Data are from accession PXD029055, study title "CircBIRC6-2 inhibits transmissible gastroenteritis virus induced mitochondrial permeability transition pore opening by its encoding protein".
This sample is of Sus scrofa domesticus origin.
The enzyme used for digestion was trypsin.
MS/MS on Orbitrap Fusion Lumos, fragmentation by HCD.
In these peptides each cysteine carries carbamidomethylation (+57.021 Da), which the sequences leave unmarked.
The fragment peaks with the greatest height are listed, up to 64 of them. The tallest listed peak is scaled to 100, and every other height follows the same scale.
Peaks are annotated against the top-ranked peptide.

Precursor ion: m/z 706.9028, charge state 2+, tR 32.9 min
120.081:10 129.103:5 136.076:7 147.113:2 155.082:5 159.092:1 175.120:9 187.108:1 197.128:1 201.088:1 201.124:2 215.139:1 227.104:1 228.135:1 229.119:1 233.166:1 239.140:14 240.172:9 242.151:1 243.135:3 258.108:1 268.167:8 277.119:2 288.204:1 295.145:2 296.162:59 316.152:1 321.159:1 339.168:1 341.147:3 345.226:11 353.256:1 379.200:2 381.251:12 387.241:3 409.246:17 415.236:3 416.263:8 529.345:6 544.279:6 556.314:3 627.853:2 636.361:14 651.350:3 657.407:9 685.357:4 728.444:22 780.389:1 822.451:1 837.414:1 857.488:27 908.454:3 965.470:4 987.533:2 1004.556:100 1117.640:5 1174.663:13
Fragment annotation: 120.081 [imm. F], 155.082 [internal PG], 175.120 [y1+], 201.088 [internal EA], 239.140 [b2+], 242.151 [internal QI], 268.167 [a3+], 277.119 [internal FE], 288.204 [y2+], 296.162 [b3+], 345.226 [y3+], 381.251 [a4+], 409.246 [b4+], 415.236 [internal PGIF], 416.263 [y4+], 529.345 [y5+], 544.279 [internal PGIFE], 556.314 [b5+], 627.853 [y12-NH3++], 636.361 [y12++], 657.407 [y6+], 685.357 [b6+], 728.444 [y7+], 857.488 [y8+], 987.533 [y9-NH3+], 1004.556 [y9+], 1117.640 [y10+], 1174.663 [y11+]
Call: [Formyl]-LPGIFEAQIAGLR
How sure: 90%
Modifications: formylation on the N-terminus
Chemical formula: C65H105N17O18
Monoisotopic mass: 1411.7823 Da
Explained intensity: 85%
Cleavages seen: 12 of 12
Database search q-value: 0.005
Neutral mass: 1411.791 Da
Order taken from the database: none